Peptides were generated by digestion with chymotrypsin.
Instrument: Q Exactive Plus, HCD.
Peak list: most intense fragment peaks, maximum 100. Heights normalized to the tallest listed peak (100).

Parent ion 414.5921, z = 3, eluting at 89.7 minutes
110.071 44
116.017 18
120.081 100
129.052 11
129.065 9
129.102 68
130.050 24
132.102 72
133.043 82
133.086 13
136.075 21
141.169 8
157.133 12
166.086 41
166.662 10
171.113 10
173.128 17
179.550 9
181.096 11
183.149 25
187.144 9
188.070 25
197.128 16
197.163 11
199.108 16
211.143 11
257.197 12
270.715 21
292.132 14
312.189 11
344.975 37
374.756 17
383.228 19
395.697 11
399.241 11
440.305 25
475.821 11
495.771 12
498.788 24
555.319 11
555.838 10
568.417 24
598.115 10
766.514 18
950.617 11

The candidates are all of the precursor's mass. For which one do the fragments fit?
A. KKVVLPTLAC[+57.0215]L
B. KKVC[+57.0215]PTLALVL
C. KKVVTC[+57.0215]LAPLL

Option A. b and y ion matches: 9 for A, 4 for B and 4 for C.

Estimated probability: 99%
Fragment matches:
129.10 → b2++
132.10 → y1
133.04 → Imm-C(cam)
257.20 → b2
292.13 → y2
312.19 → internal LPT
374.76 → b7-H2O++
383.23 → internal PTLA
440.31 → b8++
475.82 → b9++
555.84 → b10++
568.42 → b5
766.51 → b7